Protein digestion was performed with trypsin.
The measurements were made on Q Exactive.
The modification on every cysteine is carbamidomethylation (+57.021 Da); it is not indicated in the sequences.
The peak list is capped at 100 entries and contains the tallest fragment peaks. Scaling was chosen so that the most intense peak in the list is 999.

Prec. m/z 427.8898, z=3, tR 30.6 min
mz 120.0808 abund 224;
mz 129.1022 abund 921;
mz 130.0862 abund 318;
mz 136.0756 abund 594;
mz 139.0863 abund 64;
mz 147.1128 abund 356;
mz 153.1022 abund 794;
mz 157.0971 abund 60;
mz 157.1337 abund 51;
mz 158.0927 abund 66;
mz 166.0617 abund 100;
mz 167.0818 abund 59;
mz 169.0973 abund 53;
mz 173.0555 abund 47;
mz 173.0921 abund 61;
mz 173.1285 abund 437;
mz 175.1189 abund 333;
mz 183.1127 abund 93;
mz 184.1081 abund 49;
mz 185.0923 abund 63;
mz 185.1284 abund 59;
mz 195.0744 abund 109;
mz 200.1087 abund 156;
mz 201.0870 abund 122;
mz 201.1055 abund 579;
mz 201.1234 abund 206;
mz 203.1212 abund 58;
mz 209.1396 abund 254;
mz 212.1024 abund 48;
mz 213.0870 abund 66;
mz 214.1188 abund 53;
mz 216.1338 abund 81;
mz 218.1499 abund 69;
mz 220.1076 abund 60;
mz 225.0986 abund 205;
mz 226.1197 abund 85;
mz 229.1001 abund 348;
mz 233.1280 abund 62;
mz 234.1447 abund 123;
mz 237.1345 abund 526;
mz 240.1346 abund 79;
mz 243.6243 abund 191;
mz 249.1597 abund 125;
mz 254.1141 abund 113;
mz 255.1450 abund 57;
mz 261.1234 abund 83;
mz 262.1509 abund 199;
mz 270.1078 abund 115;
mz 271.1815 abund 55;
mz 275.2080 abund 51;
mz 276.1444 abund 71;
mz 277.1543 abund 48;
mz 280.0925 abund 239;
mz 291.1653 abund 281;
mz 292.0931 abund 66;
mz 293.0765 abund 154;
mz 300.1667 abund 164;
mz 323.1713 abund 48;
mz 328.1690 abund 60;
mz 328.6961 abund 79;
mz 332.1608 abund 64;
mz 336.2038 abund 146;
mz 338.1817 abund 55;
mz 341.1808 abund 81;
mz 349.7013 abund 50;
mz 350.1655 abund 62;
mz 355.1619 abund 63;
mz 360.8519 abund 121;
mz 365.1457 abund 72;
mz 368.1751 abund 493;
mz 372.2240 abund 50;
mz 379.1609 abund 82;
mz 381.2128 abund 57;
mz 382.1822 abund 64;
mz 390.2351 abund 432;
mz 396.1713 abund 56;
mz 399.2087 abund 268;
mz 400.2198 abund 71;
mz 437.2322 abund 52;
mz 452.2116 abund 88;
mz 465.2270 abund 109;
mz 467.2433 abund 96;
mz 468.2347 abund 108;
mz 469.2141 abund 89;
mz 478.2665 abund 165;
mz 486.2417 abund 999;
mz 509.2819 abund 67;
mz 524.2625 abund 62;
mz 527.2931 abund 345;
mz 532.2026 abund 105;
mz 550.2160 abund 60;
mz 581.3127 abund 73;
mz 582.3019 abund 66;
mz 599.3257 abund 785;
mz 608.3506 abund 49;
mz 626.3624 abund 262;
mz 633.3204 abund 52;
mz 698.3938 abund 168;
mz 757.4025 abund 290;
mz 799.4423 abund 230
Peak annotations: y1 (175.1189), y2 (262.1509), y3 (399.2087), y3^2 (200.1087), y4 (486.2417), y4^2 (243.6243), y5 (599.3257), y5^2 (300.1667), y6 (698.3938), y6^2 (349.7013), y7 (799.4423), y7^2 (400.2198), y9^2 (478.2665), b2 (212.1024), y1-17 (158.0927), y3-17 (382.1822), y4-18 (468.2347), y4-17 (469.2141), y5-18 (581.3127), y5-17 (582.3019), b2-17 (195.0744), a2 (184.1081), internal-PDG (270.1078), internal-ISH (338.1817)
Proposed sequence: NPDGVTVISHSR
Conf.: secure
Mods: none
Formula: C53H88N18O19
Calculated monoisotopic mass: 1280.6473 Da
Matched intensity: 27%
Precursor neutral mass: 1280.648 Da
Residues whose order the peaks leave open: N1-P2, G4-V5